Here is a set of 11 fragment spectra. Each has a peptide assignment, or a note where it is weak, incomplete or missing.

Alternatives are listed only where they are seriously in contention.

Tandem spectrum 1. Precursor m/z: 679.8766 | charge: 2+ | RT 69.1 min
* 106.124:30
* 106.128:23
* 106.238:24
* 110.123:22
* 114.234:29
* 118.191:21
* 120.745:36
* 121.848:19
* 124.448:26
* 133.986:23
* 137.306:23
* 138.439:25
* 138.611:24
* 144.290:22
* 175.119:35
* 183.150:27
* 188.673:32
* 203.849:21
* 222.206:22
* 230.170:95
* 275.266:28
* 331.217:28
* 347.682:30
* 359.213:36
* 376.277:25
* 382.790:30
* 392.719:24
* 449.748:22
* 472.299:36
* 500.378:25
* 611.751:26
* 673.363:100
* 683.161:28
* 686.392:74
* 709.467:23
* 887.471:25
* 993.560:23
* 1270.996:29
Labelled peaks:
y6: 673.363
whole tag: 230.170
b4: 686.392
b2: 472.299
b1: 359.213
y1: 175.119
a1: 331.217
Rank 1: [+229.1629]-ELVDSPLNSR
P(correct): 60%
Other contenders: something else (40%)

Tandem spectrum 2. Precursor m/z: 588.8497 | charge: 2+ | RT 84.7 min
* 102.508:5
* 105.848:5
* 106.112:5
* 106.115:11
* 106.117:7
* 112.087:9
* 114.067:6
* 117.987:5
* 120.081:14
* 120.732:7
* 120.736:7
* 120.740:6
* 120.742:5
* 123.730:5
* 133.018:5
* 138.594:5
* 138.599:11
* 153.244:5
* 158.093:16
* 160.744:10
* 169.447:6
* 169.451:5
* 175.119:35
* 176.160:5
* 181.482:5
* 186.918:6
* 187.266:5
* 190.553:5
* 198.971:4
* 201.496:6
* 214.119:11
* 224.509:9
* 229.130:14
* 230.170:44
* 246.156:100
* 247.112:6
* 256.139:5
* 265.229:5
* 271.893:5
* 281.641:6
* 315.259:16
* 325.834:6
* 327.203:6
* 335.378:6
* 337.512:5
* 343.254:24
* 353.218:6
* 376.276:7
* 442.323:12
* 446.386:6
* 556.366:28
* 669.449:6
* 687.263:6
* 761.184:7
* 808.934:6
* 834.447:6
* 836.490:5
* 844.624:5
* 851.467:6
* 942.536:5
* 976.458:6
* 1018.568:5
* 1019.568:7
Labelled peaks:
y2: 246.156
whole tag: 230.170
y1: 175.119
b3: 556.366
b1: 343.254
y1-NH3: 158.093
a1: 315.259
y2-NH3: 229.130
Imm-F: 120.081
b2: 442.323
int(VN): 214.119
Imm-R-NH3: 112.087
int(VNI): 327.203
b4: 669.449
y7: 834.447
Rank 1: [+229.1629]-LVNIFDAR
P(correct): 85%
Other contenders: something else (15%)
Modified residues: a TMT 6/10/11-plex tag on the N-terminus
Share of listed intensity explained: 54%
Order not fixed by the main ion series: F5-D6

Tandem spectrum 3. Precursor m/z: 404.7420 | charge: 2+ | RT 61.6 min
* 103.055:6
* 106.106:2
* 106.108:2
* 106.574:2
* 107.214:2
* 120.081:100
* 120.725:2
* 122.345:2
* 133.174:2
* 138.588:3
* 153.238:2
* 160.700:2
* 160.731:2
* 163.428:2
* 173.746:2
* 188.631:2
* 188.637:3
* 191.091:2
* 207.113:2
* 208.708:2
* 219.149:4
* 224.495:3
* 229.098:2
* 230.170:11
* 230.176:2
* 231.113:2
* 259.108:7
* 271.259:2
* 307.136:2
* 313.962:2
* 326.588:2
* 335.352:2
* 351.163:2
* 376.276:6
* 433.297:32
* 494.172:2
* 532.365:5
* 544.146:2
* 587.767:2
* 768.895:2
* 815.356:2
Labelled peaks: nothing assigned
Rank 1: not identified

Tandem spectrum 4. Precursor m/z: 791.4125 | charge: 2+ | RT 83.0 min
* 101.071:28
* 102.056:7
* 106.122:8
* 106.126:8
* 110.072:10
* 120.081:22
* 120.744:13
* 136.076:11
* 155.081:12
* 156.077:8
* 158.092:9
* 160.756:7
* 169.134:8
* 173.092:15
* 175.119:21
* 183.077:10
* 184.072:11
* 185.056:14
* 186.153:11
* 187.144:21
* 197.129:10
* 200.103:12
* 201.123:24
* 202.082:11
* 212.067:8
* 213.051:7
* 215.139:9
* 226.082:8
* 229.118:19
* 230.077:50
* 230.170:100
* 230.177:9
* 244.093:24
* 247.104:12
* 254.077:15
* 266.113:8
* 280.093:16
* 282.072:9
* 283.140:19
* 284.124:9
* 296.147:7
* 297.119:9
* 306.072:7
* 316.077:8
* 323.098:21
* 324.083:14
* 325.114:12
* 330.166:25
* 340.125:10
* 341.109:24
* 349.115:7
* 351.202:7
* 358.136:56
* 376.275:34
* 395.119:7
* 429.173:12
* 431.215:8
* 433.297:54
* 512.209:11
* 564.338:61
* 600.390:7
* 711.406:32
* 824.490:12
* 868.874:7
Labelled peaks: nothing assigned
Rank 1: none found

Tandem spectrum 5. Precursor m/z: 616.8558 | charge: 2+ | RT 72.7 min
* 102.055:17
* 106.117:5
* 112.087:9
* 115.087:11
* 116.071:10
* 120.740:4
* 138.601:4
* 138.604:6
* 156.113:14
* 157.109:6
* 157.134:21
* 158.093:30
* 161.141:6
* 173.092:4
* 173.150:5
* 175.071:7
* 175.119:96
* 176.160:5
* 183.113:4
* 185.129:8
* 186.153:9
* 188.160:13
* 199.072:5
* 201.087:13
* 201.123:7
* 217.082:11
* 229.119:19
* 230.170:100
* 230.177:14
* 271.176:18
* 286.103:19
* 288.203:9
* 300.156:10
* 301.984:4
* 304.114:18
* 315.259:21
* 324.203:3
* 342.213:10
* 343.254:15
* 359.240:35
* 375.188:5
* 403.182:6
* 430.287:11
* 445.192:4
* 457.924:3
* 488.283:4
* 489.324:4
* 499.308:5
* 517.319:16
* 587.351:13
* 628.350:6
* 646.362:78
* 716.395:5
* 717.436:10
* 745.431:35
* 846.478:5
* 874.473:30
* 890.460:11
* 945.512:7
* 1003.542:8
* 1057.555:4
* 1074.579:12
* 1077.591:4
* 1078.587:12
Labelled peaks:
whole tag: 230.170
y1: 175.119
b5: 745.431
y3: 359.240
y1-NH3: 158.093
b6: 874.473
y2-NH3: 271.176
Imm-E: 102.055
b3: 517.319
y3-NH3: 342.213
a5: 717.436
Imm-R-NH3: 112.087
y2: 288.203
b7: 945.512
y1-H2O: 157.109
b3-H2O: 499.308
a6: 846.478
y6: 716.395
y4: 488.283
a3: 489.324
Rank 1: [+229.1629]-SVTLDEALR
P(correct): 25%
Other contenders: [+229.1629]-SVTLDELAR (20%); something else (55%)
The peaks leave doubt about the order of one residue pair.

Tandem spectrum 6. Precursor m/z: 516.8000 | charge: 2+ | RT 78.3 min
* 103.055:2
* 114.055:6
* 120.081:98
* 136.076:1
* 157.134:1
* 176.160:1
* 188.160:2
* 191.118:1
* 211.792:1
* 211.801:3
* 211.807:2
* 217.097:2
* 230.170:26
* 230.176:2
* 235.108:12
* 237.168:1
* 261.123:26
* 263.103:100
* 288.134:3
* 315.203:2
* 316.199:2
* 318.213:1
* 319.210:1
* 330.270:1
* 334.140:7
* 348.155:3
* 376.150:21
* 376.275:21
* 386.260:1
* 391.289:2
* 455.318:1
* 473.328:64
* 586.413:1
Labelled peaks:
int(FD): 263.103
Imm-F: 120.081
y2: 473.328
b2: 261.123
whole tag: 230.170
y1: 376.275
b3: 376.150
int(FD-CO): 235.108
int(FDA): 334.140
b1: 114.055
a3: 348.155
y3: 586.413
y2-H2O: 455.318
Rank 1: [+42.0106]-AFDAIPK[+229.1629]
P(correct): 80%
Other contenders: something else (20%)

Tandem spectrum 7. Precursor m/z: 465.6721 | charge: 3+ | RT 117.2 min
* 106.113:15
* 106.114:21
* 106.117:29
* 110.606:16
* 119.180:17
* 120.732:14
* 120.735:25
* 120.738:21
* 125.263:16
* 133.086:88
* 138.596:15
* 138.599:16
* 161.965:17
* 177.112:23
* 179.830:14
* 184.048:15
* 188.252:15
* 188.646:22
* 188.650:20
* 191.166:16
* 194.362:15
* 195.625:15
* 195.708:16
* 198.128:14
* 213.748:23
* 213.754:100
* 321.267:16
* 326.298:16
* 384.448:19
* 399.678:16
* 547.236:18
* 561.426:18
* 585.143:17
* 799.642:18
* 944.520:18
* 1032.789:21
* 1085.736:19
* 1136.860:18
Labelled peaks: nothing assigned
Rank 1: no confident match

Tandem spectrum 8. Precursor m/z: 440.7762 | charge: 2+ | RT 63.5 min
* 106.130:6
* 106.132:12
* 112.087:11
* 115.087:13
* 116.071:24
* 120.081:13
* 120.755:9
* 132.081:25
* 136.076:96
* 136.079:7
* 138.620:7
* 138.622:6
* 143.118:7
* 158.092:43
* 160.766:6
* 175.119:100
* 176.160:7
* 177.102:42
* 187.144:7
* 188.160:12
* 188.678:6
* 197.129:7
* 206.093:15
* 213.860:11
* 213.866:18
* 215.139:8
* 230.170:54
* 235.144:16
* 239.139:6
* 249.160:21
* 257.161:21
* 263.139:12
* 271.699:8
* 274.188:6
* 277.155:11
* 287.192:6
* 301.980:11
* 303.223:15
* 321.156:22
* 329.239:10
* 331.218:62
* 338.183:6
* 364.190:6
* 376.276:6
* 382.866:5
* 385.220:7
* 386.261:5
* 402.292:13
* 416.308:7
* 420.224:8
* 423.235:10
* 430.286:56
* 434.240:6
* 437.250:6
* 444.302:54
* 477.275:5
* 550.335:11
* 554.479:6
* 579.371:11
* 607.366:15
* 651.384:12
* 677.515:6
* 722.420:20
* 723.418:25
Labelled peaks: nothing assigned
Rank 1: no reliable match

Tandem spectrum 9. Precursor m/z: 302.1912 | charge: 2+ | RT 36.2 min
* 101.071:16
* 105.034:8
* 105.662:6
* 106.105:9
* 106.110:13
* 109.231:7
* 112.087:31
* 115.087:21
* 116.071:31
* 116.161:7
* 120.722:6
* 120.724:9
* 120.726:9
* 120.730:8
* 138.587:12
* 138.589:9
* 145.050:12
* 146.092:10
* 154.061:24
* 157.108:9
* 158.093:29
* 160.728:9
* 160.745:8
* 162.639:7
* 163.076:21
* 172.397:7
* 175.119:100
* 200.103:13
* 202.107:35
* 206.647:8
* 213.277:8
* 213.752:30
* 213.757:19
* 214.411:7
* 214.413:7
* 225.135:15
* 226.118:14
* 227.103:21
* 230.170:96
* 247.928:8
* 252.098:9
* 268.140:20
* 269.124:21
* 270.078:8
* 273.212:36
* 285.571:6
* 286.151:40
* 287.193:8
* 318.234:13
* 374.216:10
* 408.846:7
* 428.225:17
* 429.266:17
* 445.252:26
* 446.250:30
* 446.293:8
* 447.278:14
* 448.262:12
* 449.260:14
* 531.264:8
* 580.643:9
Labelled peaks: nothing assigned
Rank 1: unidentified

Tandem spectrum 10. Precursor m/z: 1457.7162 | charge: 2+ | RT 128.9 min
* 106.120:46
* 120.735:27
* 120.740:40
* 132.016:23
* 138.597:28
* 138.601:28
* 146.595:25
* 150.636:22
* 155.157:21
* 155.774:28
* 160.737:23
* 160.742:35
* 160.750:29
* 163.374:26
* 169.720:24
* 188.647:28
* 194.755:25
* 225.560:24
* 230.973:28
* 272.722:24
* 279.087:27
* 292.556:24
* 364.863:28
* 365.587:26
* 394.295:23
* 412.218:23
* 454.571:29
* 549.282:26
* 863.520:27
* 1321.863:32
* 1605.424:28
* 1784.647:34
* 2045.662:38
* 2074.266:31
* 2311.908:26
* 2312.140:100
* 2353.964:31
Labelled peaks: nothing assigned
Rank 1: none found

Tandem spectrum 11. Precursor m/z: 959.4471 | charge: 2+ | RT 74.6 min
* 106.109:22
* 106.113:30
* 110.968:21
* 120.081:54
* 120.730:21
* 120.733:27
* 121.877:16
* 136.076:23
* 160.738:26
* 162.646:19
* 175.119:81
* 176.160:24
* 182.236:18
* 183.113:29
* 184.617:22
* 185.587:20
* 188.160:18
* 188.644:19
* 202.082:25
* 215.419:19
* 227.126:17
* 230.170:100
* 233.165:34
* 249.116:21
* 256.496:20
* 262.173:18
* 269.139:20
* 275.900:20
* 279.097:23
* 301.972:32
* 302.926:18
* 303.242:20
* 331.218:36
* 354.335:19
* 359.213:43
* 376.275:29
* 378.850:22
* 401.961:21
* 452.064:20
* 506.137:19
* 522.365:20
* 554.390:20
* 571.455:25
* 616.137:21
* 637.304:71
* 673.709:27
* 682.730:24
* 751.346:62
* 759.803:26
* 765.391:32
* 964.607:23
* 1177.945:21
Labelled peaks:
whole tag: 230.170
y1: 175.119
b3: 637.304
b4: 751.346
Imm-F: 120.081
b1: 359.213
a1: 331.218
y6: 765.391
Imm-Y: 136.076
Rank 1: [+229.1629]-EYDNLC[+57.0215]ESNEFIR
P(correct): 65%
Other contenders: something else (35%)

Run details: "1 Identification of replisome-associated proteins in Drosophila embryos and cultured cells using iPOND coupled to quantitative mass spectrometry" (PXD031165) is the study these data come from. This sample is of Drosophila melanogaster origin. EdU pulse (about 10 min) or thymidine chase (30 min), formaldehyde fixation, click biotinylation, streptavidin capture; trypsin digestion, TMT10plex labelling, MudPIT LC-MS/MS on Exploris 480 (embryos) or Q Exactive HF (S2 cells), Proteome Discoverer search results. Conditions of this sample: material: whole embryos; time: 3-5 h after egg laying (post-MZT); extract: iPOND streptavidin pull-down of EdU-labelled nascent chromatin; multiplexed conditions: EdU pulse and thymidine chase replicates. Proteins were cut into peptides with trypsin. Frag. method: HCD.